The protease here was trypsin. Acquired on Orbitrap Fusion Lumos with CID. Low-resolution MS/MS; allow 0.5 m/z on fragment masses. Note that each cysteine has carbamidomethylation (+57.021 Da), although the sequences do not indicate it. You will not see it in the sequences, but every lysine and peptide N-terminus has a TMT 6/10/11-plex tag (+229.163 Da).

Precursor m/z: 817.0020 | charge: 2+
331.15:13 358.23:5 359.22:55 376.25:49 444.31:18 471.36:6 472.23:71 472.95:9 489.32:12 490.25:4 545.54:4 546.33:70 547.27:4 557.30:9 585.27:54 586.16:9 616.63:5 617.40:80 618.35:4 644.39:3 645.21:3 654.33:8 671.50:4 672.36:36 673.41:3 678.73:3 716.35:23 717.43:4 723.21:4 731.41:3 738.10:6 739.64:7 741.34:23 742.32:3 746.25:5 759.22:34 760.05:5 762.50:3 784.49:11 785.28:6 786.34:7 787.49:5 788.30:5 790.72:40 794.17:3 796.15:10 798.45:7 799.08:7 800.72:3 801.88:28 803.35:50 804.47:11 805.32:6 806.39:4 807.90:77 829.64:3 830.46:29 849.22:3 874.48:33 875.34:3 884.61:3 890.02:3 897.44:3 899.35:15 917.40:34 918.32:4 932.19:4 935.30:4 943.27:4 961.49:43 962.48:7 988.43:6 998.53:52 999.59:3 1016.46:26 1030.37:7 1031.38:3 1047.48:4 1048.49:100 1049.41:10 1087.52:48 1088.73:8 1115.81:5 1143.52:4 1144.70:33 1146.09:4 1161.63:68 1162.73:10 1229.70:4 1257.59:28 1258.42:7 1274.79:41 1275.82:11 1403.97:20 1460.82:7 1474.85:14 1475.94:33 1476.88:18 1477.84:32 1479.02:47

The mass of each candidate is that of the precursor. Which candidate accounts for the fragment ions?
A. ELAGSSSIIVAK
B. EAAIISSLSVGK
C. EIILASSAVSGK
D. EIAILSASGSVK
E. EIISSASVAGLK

E.

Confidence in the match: secure, 99%
Fragment annotation:
a1: 331.15
y1-H2O: 358.23
b1: 359.22
y1: 376.25
a2: 444.31
y2-H2O: 471.36
b2: 472.23
y2: 489.32
y2 M+1: 490.25
y3: 546.33
y3 M+1: 547.27
a3: 557.30
b3: 585.27
b3 M+1: 586.16
y4: 617.40
y4 M+1: 618.35
a4: 644.39
b4-H2O: 654.33
b4: 672.36
b4 M+1: 673.41
y5: 716.35
y5 M+1: 717.43
a5: 731.41
b5-H2O: 741.34
y6-NH3: 786.34
y6: 803.35
y6 M+1: 804.47
precursor-H2O 2+: 807.90
b6: 830.46
y7: 874.48
y7 M+1: 875.34
b7-H2O: 899.35
b7: 917.40
b7 M+1: 918.32
y8: 961.49
y8 M+1: 962.48
b8-H2O: 998.53
b8-H2O M+1: 999.59
b8: 1016.46
y9: 1048.49
y9 M+1: 1049.41
b9: 1087.52
b10: 1144.70
y10: 1161.63
y10 M+1: 1162.73
a11: 1229.70
b11: 1257.59
b11 M+1: 1258.42
y11: 1274.79
y11 M+1: 1275.82